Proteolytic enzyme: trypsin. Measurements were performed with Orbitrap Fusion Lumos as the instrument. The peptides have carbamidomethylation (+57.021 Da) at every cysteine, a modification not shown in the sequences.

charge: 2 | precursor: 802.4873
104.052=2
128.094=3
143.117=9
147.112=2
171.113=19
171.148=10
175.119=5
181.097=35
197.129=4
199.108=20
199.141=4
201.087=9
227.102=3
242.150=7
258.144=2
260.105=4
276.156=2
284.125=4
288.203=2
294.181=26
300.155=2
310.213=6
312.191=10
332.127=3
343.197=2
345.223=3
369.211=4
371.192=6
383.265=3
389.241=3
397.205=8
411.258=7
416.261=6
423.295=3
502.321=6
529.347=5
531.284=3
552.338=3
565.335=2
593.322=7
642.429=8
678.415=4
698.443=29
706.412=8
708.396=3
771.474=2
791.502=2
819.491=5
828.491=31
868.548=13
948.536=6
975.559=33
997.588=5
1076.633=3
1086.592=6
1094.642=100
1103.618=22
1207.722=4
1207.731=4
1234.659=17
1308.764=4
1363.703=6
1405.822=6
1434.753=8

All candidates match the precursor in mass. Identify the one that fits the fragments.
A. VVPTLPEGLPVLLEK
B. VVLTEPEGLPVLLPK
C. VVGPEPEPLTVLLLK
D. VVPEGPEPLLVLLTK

Pick A, VVPTLPEGLPVLLEK. Matched b and y ions stand at 12 for A, 3 for B, 3 for C and 4 for D.

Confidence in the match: 99%
Peaks accounted for: 147.112 [y(1)] | 171.148 [a(2)] | 199.141 [b(2)] | 258.144 [y(2)-18] | 276.156 [y(2)] | 284.125 [internal PEG] | 294.181 [internal PTL-18] | 300.155 [internal EGL] | 310.213 [internal LPV] | 312.191 [internal PTL] | 389.241 [y(3)] | 397.205 [internal LPEG] | 411.258 [internal VPTL] | 423.295 [internal LPVL] | 502.321 [y(4)] | 552.338 [internal PVLLE] | 698.443 [y(6)] | 868.548 [y(8)] | 997.588 [y(9)] | 1076.633 [y(10)-18] | 1094.642 [y(10)] | 1207.731 [y(11)] | 1308.764 [y(12)] | 1405.822 [y(13)]